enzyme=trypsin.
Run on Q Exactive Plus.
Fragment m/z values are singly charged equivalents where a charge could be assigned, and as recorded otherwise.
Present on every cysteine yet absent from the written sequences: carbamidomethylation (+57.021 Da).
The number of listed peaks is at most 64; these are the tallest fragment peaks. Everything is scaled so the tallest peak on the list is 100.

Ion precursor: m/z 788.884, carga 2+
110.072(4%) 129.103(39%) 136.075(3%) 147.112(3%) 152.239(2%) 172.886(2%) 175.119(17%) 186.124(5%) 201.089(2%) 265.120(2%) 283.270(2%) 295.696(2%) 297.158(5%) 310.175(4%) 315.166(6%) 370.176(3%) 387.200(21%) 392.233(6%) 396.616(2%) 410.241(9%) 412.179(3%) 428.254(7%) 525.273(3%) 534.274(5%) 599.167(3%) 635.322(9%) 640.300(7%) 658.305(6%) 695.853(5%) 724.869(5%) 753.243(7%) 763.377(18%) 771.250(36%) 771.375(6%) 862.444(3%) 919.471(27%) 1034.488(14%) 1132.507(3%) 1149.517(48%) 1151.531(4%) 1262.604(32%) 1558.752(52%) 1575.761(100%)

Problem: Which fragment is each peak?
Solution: y1 175.119, GK internal 186.124, b3-18 297.158, b3 315.166, y3-17 370.176, y3 387.200, b4-18 410.241, b4 428.254, b5-18 525.273, y4 534.274, y5 635.322, b6-18 640.300, b6 658.305, y12^2 695.853, y6 763.377, y7 862.444, y8 919.471, y9 1034.488, y10-17 1132.507, y10 1149.517, y11 1262.604

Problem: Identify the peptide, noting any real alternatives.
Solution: EGKLDDGVQTFPDR
Probability: 0.99

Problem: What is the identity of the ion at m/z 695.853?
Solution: mz=695.853; ion=y12^2; description=the last 12 residues (KLDDGVQTFPDR), charge 2+

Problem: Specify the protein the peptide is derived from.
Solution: Putative glucose-6-phosphate 1-epimerase (TUM16652_01370, A0ABD0BJ04), residues 193 to 206 (shared; other genes: 1).

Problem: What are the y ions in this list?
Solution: y1, y3, y4, y5, y6, y7, y8, y9, y10, y11 and y12.